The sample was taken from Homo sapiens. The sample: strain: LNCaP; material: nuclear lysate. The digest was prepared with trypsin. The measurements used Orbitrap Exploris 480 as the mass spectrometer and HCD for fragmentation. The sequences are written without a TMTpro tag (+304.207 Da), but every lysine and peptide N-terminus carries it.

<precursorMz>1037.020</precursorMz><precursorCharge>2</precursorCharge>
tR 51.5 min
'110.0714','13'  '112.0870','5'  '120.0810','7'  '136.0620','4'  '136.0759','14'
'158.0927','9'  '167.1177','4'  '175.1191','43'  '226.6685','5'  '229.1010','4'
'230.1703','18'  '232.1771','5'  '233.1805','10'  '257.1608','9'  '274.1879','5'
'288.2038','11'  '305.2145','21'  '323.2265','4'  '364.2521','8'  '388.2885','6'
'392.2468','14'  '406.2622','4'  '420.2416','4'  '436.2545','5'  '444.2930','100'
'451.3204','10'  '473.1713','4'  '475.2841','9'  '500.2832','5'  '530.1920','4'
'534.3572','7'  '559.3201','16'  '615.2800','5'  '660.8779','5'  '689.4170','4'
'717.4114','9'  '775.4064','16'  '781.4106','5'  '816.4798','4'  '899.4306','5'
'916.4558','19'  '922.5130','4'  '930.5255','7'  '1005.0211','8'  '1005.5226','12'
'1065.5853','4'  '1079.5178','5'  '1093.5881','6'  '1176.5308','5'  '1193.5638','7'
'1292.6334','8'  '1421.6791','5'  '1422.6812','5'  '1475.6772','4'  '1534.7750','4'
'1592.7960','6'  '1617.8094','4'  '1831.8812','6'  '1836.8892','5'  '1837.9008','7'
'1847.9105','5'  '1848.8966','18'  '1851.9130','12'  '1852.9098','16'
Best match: SM(ox)LEVNYPMEN(deam)GIVR [confident, 99%]
Modifications: oxidation on M2 and deamidation on N11 | Calculated mass: 2072.0243 Da | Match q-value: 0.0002 | Source protein: Actin-related protein 2 (ACTR2, P61160) | Protein positions: 66-80 | Observed mass: 2072.025 Da | Order taken from the database: M2-L3, P8-E10, G12-I13
Explained peaks:
- 175.1191: y1
- 274.1879: y2
- 444.2930: y4
- 559.3201: y5
- 916.4558: y8
- 1079.5178: y9
- 1193.5638: y10
- 1292.6334: y11
- 1421.6791: y12
- 392.2468: b1
- 781.4106: b4
- 158.0927: y1-NH3
- 257.1608: y2-NH3
- 899.4306: y8-NH3
- 1176.5308: y10-NH3
- 475.2841: b2-CH4SO
- 717.4114: b4-CH4SO
- 816.4798: b5-CH4SO
- 930.5255: b6-CH4SO
- 1093.5881: b7-CH4SO
- 364.2521: a1
- 1005.0211: precursor-CH4SO 2+
- 229.1010: internal PM
- 473.1713: internal PMEN(deam)
- 530.1920: internal PMEN(deam)G
- 112.0870: immonium R-NH3
- 136.0759: immonium Y
- 305.2145: cleaved tag
- 1005.5226: precursor-CH4SO 2+ isotope
- 1422.6812: y12 isotope